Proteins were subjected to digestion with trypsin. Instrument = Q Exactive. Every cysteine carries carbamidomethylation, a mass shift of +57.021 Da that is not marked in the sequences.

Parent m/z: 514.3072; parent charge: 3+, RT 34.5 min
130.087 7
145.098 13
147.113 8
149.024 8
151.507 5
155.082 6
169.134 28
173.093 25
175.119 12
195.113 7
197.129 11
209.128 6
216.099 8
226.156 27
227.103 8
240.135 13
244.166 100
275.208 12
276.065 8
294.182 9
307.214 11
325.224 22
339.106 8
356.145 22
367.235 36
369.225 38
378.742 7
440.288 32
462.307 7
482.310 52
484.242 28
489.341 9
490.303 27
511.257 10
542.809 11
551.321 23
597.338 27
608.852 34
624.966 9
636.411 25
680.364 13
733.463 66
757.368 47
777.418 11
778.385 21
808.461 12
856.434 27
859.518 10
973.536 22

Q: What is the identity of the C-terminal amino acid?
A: Lysine (K).

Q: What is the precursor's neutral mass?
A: 1539.900 Da. Working: subtract the proton mass 1.00728 from the m/z, then multiply by 3.

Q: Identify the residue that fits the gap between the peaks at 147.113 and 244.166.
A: That is a gap of 97.053, so it matches proline (P) (residue mass 97.053).

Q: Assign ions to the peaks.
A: 147.113 -> y(1), 244.166 -> y(2), 440.288 -> y(4), 636.411 -> y(6), 733.463 -> y(7), 367.235 -> y(7)^2+, 608.852 -> y(11)^2+, 226.156 -> b(2), 325.224 -> b(3), 551.321 -> b(5), 680.364 -> b(6), 808.461 -> b(7), 130.087 -> y(1)-NH3, 209.128 -> b(2)-NH3, 307.214 -> b(3)-H2O, 542.809 -> b(10)-NH3^2+, 169.134 -> internal PV-CO, 195.113 -> internal PP, 197.129 -> internal PV, 227.103 -> internal PE, 294.182 -> internal PVP, 356.145 -> internal PEE, 484.242 -> internal PEEK, 490.303 -> internal PPVPV

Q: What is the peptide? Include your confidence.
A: KPVPEEKPPVPVPK
P(correct): 99%
Alternative assignments: n/a
Probably mixed in: TAVCDIPPR [z=2] - 173.093 -> b(2), 175.119 -> y(1), 369.225 -> y(3), 482.310 -> y(4), 597.338 -> y(5), 757.368 -> y(6), 856.434 -> y(7)